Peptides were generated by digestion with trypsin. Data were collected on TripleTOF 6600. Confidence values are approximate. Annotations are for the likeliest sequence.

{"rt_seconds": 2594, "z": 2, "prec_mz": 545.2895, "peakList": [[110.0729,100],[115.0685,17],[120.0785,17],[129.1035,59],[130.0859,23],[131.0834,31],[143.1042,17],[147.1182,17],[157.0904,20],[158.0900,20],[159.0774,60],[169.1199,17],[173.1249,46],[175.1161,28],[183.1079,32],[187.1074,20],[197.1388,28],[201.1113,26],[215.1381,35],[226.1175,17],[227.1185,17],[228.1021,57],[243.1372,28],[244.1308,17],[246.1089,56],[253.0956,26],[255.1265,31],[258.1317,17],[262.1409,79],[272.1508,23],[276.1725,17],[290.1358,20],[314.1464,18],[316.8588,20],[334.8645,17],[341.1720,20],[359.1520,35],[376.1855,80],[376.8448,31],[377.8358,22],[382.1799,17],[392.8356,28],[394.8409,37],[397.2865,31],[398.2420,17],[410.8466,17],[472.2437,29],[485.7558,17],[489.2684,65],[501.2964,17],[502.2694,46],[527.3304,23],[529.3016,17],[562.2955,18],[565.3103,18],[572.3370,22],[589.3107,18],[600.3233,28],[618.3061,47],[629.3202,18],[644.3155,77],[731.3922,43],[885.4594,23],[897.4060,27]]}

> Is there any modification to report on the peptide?
No.

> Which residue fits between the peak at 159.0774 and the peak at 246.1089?
The residue matching the gap of 87.0315 is serine (S), residue mass 87.0320.

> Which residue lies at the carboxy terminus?
K, that is, lysine.

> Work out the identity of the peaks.
y2 +DK (262.1409); y3 +N (376.1855); y4 +I (489.2684); y5 +E (618.3061); y6 +L (731.3922); b2 +TG (159.0774); b3 +S (246.1089); y1-H2O (129.1035); y1-NH3 (130.0859); y2-H2O (244.1308); y3-NH3 (359.1520); y4-NH3 (472.2437); b3-H2O (228.1021); a2 (131.0834)

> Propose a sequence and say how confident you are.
{"TGSLLEINDK": "99%"}

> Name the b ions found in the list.
b2 and b3.

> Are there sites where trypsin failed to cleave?
No.

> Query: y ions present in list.
y2, y3, y4, y5 and y6.